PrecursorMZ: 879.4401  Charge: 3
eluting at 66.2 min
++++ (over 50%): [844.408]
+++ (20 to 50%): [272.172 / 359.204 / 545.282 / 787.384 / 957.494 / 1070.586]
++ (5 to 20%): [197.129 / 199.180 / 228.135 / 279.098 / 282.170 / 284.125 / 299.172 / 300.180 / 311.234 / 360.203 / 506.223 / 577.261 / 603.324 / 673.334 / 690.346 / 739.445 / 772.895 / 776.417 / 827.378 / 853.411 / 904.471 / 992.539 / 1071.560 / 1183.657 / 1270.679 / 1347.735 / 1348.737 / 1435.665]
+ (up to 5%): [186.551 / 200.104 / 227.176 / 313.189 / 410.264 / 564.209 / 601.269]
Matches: {"YDVQALYGGNGDLSLLLGNQWSPR": 0.99}
Modified residues: none
Calculated mass: 2635.3031 Da
Mass error: -1.7 ppm
Observed mass: 2635.298 Da
Stretches of unproven order: Y1-D2, V3-Q4, G8-L13, P23-R24
Peak assignments:
m/z 199.180: int. LL-28
m/z 200.104: int. QA
m/z 227.176: int. LL
m/z 228.135: int. VQ
m/z 272.172: y(2)
m/z 279.098: b(2)
m/z 299.172: int. VQA
m/z 313.189: int. QAL
m/z 359.204: y(3)
m/z 506.223: b(4)
m/z 545.282: y(4)
m/z 577.261: b(5)
m/z 673.334: y(5)
m/z 690.346: b(6)
m/z 787.384: y(6)
m/z 827.378: y(7)-17
m/z 844.408: y(7)
m/z 853.411: b(7)
m/z 957.494: y(8)
m/z 1070.586: y(9)
m/z 1183.657: y(10)
m/z 1270.679: y(11)
m/z 1435.665: b(14)-18

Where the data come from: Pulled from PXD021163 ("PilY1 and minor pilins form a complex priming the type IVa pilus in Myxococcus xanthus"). The sample was sourced from Myxococcus xanthus DK 1622. The sample: strain: DK1622 derivative. Digestion: trypsin. Run on Q Exactive.